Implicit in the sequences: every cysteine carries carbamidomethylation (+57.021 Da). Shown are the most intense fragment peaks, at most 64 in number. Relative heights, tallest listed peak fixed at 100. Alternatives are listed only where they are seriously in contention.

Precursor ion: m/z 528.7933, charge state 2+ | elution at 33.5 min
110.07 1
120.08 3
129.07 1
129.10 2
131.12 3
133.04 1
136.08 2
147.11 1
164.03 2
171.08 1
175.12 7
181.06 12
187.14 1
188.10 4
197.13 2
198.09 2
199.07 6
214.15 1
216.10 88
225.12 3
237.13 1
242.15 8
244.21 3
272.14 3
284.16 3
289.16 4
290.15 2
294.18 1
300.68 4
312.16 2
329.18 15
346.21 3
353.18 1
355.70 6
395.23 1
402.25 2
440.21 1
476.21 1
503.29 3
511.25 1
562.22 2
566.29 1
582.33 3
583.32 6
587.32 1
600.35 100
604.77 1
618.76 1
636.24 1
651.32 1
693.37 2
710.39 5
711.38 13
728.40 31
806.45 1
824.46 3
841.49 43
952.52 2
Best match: SQIQPTINR - very high
Modifications: none | Chemical formula: C44H77N15O15 | Calculated monoisotopic mass: 1055.5724 Da | Precursor error: -0.3 ppm | Source protein: F-box domain containing membrane protein, putative (EHI_096400, C4LWF3) | Position in protein: 150-158 | Taxon: Entamoeba histolytica | Neutral mass: 1055.572 Da
Fragment annotation: {"y1": 175.12, "a2": 188.10, "b2-18": 198.09, "b2-17": 199.07, "int QI-28": 214.15, "b2": 216.10, "int QI": 242.15, "y2-17": 272.14, "y2": 289.16, "y5^2+": 300.68, "b3-17": 312.16, "b3": 329.18, "y6-18^2+": 355.70, "y3": 402.25, "b4-17": 440.21, "y4": 503.29, "y5-18": 582.33, "y5-17": 583.32, "y5": 600.35, "y6-18": 710.39, "y6-17": 711.38, "y6": 728.40, "y7-17": 824.46, "y7": 841.49, "y8-17": 952.52}

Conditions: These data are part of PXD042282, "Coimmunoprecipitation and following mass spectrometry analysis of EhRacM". Sampled organism(s): Entamoeba histolytica HM-1:IMSS. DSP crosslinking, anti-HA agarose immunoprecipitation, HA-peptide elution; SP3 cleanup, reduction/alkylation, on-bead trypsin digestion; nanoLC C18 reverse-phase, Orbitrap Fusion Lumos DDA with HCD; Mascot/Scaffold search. Peptides were produced with trypsin as the protease. MS/MS acquired on Orbitrap Fusion Lumos.